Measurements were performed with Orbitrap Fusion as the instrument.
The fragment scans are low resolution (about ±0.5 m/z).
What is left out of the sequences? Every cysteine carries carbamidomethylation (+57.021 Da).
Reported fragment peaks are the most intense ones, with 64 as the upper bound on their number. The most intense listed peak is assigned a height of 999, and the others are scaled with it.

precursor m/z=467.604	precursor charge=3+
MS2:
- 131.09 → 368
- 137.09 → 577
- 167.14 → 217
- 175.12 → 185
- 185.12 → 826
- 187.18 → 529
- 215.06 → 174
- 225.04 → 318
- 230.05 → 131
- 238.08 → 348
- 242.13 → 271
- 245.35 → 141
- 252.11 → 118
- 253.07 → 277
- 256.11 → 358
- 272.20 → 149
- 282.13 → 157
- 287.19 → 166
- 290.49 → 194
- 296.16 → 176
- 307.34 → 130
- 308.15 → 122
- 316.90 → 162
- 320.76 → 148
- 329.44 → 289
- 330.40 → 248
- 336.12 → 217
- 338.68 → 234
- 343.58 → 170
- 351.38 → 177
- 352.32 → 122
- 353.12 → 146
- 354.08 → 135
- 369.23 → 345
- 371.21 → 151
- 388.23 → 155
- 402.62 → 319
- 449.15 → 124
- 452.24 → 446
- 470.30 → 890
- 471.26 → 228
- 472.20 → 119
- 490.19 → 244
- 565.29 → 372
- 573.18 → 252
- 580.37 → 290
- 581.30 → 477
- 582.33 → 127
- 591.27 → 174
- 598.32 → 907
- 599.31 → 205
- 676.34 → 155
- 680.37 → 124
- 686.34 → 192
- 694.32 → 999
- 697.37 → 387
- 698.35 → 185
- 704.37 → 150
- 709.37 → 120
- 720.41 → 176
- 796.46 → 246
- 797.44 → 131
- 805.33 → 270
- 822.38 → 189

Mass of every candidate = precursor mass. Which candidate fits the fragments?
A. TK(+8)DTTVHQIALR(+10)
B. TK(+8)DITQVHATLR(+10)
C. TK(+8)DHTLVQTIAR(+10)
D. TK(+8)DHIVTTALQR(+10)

Choice C (TK(+8)DHTLVQTIAR(+10)).

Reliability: 99%
Peak labels:
598.32	y5
470.30	y4
185.12	y1
581.30	y5-NH3
697.37	y6
256.11	y2
238.08	b2
369.23	y3
402.62	b7 2+
490.19	b4
471.26	y4 13C
336.12	b3-NH3
599.31	y5 13C
686.34	b6-H2O
698.35	y6 13C
296.16	b5 2+
591.27	b5
704.37	b6
353.12	b3
680.37	y6-NH3